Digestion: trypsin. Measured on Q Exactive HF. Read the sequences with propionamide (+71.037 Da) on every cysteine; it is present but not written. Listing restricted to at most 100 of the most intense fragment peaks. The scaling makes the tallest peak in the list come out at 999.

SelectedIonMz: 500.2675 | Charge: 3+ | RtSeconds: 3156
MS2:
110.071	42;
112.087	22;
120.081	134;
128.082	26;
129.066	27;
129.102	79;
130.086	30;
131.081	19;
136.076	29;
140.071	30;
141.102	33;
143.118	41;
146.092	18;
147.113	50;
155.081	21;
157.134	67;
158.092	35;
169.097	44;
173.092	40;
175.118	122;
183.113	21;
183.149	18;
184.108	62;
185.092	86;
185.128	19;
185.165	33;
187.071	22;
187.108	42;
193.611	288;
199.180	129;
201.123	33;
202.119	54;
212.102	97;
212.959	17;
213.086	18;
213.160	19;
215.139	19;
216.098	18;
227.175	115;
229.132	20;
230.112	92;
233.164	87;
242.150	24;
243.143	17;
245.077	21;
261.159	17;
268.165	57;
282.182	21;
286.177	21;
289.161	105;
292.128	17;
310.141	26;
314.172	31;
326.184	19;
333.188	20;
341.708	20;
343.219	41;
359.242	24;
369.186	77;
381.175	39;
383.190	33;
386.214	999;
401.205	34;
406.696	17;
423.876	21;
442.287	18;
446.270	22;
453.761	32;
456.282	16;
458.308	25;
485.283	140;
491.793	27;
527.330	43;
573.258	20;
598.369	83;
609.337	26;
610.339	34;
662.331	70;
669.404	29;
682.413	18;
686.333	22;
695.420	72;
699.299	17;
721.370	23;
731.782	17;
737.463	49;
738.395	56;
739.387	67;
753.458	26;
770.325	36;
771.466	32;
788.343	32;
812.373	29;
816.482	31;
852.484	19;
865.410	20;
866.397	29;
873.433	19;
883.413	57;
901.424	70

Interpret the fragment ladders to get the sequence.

A neutral mass of 1497.781 Da follows from the precursor at m/z 500.2675 with charge 3+.

y series (read from the C-terminus; start 19.018, water plus a proton):
y1 175.118: +156.100 = R
y? 289.161: +114.043 = a mass that would fit N, or G + G
y? 386.214: +97.053 = P
y? 485.283: +99.069 = V
y? 598.369: +113.086 = L/I
y? 669.404: +71.035 = A
From the last y ion up to MH+: 829.38 = a stretch of undetermined residues

b ladder, starting at 1.007 for a proton, read from the N-terminus:
b2 227.175: +226.168 = a mass that would fit L/I + L/I
b? 686.333: +459.158 = a stretch of undetermined residues
b? 901.424: +215.091 = a gap consistent with N + T, or Q + S

Joining the ladders at b 686.333 and y 669.404: 144.06 = a gap consistent with G + S

That gives [226.168 Da][459.158 Da][144.06 Da]ALVP[114.043 Da]R; these steps do not settle the rest. Each L may be isoleucine.

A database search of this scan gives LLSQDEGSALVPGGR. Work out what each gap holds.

226.168: LL, 226.168 by calculation
459.158: SQDE, 459.160 by calculation
144.06: GS, 144.053 by calculation
114.043: GG, 114.043 by calculation
Total: 1497.779 Da calculated, 1497.781 Da from the precursor.

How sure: almost certain, 99%
Assignments:
imm R-NH3 112.09
internal PG 155.08
internal AL-CO 157.13
y1-NH3+ 158.09
y1+ 175.12
internal LS-H2O 183.11
internal AL 185.13
internal LV-CO 185.17
internal EG 187.07
y4++ 193.61
a2+ 199.18
internal LS 201.12
internal PGG 212.10
internal LV 213.16
internal SQ 216.10
b2+ 227.18
y5++ 243.14
internal DE 245.08
y3+ 289.16
y4-NH3+ 369.19
y4+ 386.21
y5+ 485.28
y6+ 598.37
y7+ 669.40
b6+ 686.33
b8-H2O+ 812.37
a9+ 873.43
b9-H2O+ 883.41
b9+ 901.42